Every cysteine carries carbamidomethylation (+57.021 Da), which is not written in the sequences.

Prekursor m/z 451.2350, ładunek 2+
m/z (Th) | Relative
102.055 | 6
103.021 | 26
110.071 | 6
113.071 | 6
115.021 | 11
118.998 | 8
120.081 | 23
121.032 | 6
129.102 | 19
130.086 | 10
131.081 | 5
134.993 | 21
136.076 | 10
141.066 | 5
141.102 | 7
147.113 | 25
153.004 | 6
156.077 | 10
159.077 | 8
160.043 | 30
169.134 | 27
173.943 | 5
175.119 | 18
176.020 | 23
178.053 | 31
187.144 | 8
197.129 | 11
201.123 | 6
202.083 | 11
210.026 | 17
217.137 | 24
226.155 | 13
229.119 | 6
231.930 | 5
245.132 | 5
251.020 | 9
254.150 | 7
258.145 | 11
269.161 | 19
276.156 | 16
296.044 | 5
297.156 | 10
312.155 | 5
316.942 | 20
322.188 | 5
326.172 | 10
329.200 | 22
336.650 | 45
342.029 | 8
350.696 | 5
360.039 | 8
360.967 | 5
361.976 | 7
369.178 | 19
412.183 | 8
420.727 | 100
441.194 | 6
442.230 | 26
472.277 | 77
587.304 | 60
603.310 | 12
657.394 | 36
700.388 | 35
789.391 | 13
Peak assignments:
- 147.11: y1 +K
- 276.16: y2 +E
- 472.28: y4 +PV
- 587.30: y5 +D
- 700.39: y6 +L
- 350.70: y6 2+
- 202.08: b2 +(carb)-GT
- 129.10: y1-H2O
- 130.09: y1-NH3
- 258.15: y2-H2O
- 297.16: b3-H2O
- 412.18: b4-H2O
- 442.23: parent-H2O 2+
- 312.16: internal DPV
- 326.17: internal LDP
- 102.06: E immonium
Match: (carb)-GTLDPVEK
Reliability: medium
Neutral mass: 900.455 Da

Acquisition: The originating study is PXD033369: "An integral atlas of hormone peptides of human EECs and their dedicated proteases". Sample source (organism): Homo sapiens. Sample details: genotype: PCSK1 and PCSK2 double knockout. Proteins were subjected to digestion with trypsin. Data acquired on Orbitrap Exploris 480.